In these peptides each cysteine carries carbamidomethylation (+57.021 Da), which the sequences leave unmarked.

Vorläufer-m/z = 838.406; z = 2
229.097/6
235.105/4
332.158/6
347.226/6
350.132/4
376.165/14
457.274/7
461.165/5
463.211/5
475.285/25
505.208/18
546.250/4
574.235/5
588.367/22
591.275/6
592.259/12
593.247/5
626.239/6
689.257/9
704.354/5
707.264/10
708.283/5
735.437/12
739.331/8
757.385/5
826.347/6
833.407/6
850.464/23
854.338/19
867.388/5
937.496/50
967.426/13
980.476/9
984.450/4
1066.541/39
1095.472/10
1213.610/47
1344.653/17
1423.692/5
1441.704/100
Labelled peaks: y3 +ISK = 347.23 | y4 +Q = 475.29 | y5 +I = 588.37 | y6 +F = 735.44 | y7 +D = 850.46 | y8 +S = 937.50 | y9 +E = 1066.54 | y10 +F = 1213.61 | y11 +M = 1344.65 | y12 +P = 1441.70 | b2 +YA = 235.11 | b3 +P = 332.16 | b7 = 826.35 | y4-H2O = 457.27 | y12-H2O = 1423.69 | b5-H2O = 592.26 | SDF internal = 350.13 | PMF internal = 376.17 | PMFE internal = 505.21 | PMFESD internal = 707.26
ID: YAPMFESDFIQISK
Posterior probability: 99%
Molecular formula: C78H114N16O23S; Theoretical neutral mass: 1674.7963 Da; Explained intensity: 75%; Cleavages seen: 10 of 13; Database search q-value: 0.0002; From protein: Golgi-associated RAB2B interactor protein 3 (Garin3, Q5STT6); Location: 50-63; Organism: Mus musculus; Measured neutral mass: 1674.797 Da

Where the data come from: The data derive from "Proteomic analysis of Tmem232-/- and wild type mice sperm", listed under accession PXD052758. Species of origin: Mus musculus. Recorded for this sample: material: sperm from caudal epididymis; time: 8 weeks old; multiplexed genotypes: Tmem232 knockout and wild type. Protease for the digest: trypsin. The measurements were made on timsTOF Pro. The software merged each recognised isotope cluster into one peak at charge 1.